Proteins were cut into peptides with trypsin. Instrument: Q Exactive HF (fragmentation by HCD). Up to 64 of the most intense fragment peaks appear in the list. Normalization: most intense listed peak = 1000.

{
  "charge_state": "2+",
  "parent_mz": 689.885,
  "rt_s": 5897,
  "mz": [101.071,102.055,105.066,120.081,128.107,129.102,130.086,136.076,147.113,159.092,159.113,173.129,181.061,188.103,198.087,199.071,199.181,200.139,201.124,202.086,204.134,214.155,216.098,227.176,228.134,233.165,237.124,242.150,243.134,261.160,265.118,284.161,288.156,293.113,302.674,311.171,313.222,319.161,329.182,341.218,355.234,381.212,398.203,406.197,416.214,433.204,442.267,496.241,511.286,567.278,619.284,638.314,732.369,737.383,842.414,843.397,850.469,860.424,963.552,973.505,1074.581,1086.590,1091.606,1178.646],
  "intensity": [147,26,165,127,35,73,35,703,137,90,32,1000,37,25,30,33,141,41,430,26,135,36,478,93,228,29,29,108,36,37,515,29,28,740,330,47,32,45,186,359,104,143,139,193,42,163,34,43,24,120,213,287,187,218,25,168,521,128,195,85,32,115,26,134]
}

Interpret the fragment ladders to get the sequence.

With m/z 689.885 and charge 2+, the precursor has a neutral mass of 1377.755 Da.

y series | from C-terminus | start H2O + H+ (19.018):
y1 147.113: +128.095 = K
y3 381.212: +234.099 = tentatively A + Y, or F + S, or H + P, order unknown
y4 496.241: +115.029 = D
y5 567.278: +71.037 = A
y6 638.314: +71.036 = A
y7 737.383: +99.069 = V
y8 850.469: +113.086 = L/I
y9 963.552: +113.083 = L/I
y10 1091.606: +128.054 = Q
y11 1178.646: +87.040 = S
End of the y ladder to MH+: 200.12 = tentatively L/I + S, or T + V, order unknown

b ladder as read from the N-terminus, with a proton (1.007) as the base:
b2 201.124: +200.117 = tentatively L/I + S, or T + V, order unknown
b3 288.156: +87.032 = S
b4 416.214: +128.058 = Q

The steps fix [gap 200.117]SQLLVAAD[gap 234.099]K, where a mass stands for residues that they leave open. L = Leu or Ile.

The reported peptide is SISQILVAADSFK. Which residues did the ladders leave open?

Gap 200.117 -> SI (200.116)
Gap 234.099 -> SF (234.100)
The peptide's calculated mass is 1377.750 Da.

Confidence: almost certain, 99%
Fragment matches: y1 = 147.11, y3 = 381.21, y4 = 496.24, y5 = 567.28, y6 = 638.31, y7 = 737.38, y8 = 850.47, y9 = 963.55, y10 = 1091.61, y11 = 1178.65, b2 = 201.12, b3 = 288.16, b4 = 416.21, y1-H2O = 129.10, y1-NH3 = 130.09, y10-NH3 = 1074.58, b4-H2O = 398.20, b5-H2O = 511.29, a2 = 173.13, int VAA = 242.15, int ISQ-H2O = 311.17, int ISQ = 329.18, int QIL = 355.23, int ISQI = 442.27, immonium Q = 101.07, immonium F = 120.08